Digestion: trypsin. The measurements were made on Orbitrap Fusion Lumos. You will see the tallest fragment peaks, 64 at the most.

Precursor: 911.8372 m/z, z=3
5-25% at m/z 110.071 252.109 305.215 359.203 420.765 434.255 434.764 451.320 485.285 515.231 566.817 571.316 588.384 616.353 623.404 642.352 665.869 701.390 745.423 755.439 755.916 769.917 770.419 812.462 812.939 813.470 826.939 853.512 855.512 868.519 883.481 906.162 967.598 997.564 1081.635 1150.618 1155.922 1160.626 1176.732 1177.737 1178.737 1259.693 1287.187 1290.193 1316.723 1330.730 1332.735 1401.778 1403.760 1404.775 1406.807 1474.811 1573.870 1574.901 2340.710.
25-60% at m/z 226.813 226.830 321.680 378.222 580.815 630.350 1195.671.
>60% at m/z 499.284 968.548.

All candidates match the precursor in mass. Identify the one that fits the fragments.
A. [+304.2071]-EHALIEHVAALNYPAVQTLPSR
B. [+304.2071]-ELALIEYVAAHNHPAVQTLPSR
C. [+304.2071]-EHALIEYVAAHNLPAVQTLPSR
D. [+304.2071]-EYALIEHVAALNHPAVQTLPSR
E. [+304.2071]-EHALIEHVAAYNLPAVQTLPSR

Choice C, [+304.2071]-EHALIEYVAAHNLPAVQTLPSR. b and y ions with a match: 15 for A, 6 for B, 29 for C, 17 for D and 19 for E.

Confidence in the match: 0.99
Assignments: 110.071 = imm. H | 252.109 = int HN | 305.215 = whole tag | 321.680 = b3(2+) | 359.203 = y3 | 378.222 = b4(2+) | 434.255 = b1 | 434.764 = b5(2+) | 499.284 = b6(2+) | 571.316 = b2 | 580.815 = b7(2+) | 630.350 = b8(2+) | 642.352 = b3 | 665.869 = b9(2+) | 701.390 = y6 | 755.439 = b4 | 769.917 = b11(2+) | 770.419 = b11(2+)+i | 826.939 = b12(2+) | 868.519 = b5 | 883.481 = b13(2+) | 906.162 = precursor-NH3(3+) | 968.548 = y9 | 997.564 = b6 | 1081.635 = y10 | 1150.618 = y21(2+) | 1160.626 = b7 | 1195.671 = y11 | 1259.693 = b8 | 1330.730 = b9 | 1332.735 = y12 | 1401.778 = b10 | 1474.811 = y14 | 1573.870 = y15